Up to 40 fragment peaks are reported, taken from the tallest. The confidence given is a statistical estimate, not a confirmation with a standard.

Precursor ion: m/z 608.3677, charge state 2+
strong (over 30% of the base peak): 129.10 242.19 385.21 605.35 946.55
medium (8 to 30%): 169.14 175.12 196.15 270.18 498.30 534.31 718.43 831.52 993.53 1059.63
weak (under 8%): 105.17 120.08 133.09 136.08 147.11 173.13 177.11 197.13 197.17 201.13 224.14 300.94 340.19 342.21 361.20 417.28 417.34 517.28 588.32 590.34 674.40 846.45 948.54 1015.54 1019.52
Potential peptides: {"[Carbamidomethyl]-VIDLLAPYVR": "85%"}
Molecular formula: C57H94N14O15
Theoretical neutral mass: 1214.7023 Da
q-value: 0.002
Measured neutral mass: 1214.721 Da
Residues the ladder does not order: P7-V9
Fragment matches:
* 175.12 = y1
* 534.31 = y4
* 605.35 = y5
* 718.43 = y6
* 831.52 = y7
* 946.55 = y8
* 1059.63 = y9
* 270.18 = b2
* 385.21 = b3
* 498.30 = b4
* 517.28 = y4-NH3
* 588.32 = y5-NH3
* 129.10 = a1
* 242.19 = a2
* 342.21 = int(IDL)
* 136.08 = imm. Y

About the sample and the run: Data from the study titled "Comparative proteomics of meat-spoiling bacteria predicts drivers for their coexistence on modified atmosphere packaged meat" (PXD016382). Five meat-spoiling bacteria (Brochothrix thermosphacta and four lactic acid bacteria of the genera Carnobacterium and Leuconostoc) were grown in a meat simulation medium under constant aeration with air, 100% N2, 30% CO2/70% O2 or 30% CO2/70% N2. The study asks how oxygen and carbon dioxide reshape each species' proteome, using label-free quantitative proteomics of exponential-phase cells from triplicate cultures. The peptides come from proteins digested with trypsin. Instrument: Q Exactive HF-X (fragmentation by HCD).